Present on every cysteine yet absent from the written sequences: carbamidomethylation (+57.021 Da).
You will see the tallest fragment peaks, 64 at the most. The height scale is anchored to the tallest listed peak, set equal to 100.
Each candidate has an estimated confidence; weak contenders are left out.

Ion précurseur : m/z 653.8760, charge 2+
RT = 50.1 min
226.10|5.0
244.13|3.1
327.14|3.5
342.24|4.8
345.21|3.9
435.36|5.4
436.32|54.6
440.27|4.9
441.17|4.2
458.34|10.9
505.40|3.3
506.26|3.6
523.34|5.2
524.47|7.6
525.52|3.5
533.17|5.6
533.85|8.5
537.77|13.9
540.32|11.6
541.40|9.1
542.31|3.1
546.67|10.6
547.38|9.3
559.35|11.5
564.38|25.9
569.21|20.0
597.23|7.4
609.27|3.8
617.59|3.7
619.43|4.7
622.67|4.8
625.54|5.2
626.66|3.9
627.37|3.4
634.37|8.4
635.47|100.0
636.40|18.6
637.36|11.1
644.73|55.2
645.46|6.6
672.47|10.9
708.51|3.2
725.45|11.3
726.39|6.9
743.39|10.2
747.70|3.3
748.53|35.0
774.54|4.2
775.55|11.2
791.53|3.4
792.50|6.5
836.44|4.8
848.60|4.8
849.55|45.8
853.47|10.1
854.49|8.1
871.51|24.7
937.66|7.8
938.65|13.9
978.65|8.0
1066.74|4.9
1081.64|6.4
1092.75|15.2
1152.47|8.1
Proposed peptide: LTNETIAQPIAK[+8.0142]
Est. probability: 0.99
Molecular formula: C51[13C]6H99N13[15N]2O19
Calculated monoisotopic mass: 1305.7384 Da
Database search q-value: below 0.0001
Neutral mass: 1305.737 Da
Peak assignments: 226.10 (y2 +AK[+8.0142]), 436.32 (y4 +PI), 564.38 (y5 +Q), 635.47 (y6 +A), 748.53 (y7 +I), 849.55 (y8 +T), 978.65 (y9 +E), 1092.75 (y10 +N), 458.34 (b4), 559.35 (b5 +T), 672.47 (b6 +I), 743.39 (b7 +A), 871.51 (b8 +Q), 1081.64 (b10 +PI), 440.27 (b4-H2O), 725.45 (b7-H2O), 853.47 (b8-H2O), 644.73 (p-H2O²⁺), 636.40 (y6 13C)

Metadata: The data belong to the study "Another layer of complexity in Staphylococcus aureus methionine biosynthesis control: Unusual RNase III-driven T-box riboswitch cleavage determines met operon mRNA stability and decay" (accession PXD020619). In terms of species, the sample is from Staphylococcus aureus subsp. aureus str. Newman. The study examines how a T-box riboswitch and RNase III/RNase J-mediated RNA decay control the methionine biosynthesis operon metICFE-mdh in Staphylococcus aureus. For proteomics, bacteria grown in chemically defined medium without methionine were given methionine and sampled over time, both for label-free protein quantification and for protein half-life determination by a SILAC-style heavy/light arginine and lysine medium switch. The digesting enzyme was trypsin. Fragmentation mode: CID. The fragment scans are low resolution (about ±0.5 m/z).